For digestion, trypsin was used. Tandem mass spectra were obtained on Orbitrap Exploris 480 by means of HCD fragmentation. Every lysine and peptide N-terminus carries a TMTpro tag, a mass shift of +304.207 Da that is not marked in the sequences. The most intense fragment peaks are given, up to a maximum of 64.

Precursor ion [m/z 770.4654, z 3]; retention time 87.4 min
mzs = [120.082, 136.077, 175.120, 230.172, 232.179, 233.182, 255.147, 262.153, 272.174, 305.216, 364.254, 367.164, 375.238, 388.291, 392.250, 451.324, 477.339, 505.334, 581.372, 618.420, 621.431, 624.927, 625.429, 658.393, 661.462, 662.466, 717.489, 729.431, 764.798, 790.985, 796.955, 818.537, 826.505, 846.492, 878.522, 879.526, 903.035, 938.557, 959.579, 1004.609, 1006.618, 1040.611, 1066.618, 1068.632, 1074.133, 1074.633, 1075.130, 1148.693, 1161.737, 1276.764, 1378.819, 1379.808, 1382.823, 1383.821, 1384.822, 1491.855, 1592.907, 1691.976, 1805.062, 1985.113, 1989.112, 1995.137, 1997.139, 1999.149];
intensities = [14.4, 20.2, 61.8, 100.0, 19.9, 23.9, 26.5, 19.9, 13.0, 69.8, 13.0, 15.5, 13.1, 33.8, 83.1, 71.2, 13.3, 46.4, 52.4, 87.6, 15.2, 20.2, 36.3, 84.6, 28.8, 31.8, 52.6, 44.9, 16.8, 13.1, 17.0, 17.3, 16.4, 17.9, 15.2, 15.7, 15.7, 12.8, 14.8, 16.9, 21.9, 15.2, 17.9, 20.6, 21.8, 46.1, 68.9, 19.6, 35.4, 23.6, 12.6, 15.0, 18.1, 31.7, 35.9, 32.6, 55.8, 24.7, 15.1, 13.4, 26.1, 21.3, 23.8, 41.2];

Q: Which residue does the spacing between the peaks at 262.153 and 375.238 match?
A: The distance between the peaks is 113.085, which fits the residue mass of leucine or isoleucine (L/I), 113.084.

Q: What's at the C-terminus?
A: It is arginine (R).

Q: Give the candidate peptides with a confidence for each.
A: SILVTSQDKAPSVISR
Estimated confidence: 0.99
Also possible: none

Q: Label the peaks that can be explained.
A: y1 175.120 | y2 262.153 | y3 375.238 | y6 658.393 | y7 729.431 | y8 1161.737 | y8^2+ 581.372 | y9 1276.764 | y11 1491.855 | y12 1592.907 | y12^2+ 796.955 | y13 1691.976 | y13^2+ 846.492 | y14 1805.062 | y14^2+ 903.035 | y15^2+ 959.579 | b1 392.250 | b2 505.334 | b3 618.420 | b4 717.489 | b5 818.537 | b9^2+ 790.985 | b10^2+ 826.505 | a1 364.254 | a2 477.339 | p-NH3^3+ 764.798 | tag ion 305.216

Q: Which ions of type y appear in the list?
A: y1, y2, y3, y6, y7, y8, y9, y11, y12, y13, y14 and y15.